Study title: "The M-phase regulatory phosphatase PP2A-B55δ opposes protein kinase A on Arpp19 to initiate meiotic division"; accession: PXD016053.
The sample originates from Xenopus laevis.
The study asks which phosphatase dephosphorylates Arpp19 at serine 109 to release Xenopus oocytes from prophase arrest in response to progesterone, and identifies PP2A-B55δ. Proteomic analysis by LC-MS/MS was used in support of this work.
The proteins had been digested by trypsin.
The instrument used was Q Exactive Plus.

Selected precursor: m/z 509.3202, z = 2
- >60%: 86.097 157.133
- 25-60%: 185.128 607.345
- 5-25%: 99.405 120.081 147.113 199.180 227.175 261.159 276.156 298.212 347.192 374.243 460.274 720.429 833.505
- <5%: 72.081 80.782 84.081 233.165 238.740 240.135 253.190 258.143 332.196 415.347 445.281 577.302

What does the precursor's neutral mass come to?
With 1.00728 as the proton mass, (m/z − 1.00728) × 2 = 1016.626 Da.

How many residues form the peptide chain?
Peptide length = 9 residues.

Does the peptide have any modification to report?
No, none to report.

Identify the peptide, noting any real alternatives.
#1 ALLIFLAEK (99%)

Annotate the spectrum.
y1	147.113
y2	276.156
y3	347.192
y4	460.274
y5	607.345
y6	720.429
y7	833.505
b2	185.128
b3	298.212
y2-H2O	258.143
a2	157.133
int(LL-CO)	199.180
int(LL)	227.175
int(IF-CO)	233.165
int(IF)	261.159
int(FLA)	332.196
int(LIF)	374.243
int(IFLA)	445.281
K-NH3 immonium	84.081
L/I immonium	86.097
F immonium	120.081

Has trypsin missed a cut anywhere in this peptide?
Missed cleavages: none.

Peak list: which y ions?
y1, y2, y3, y4, y5, y6 and y7.

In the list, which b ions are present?
b2 and b3.

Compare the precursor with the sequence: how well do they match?
Error -1.1 ppm vs. calculated m/z 509.3208.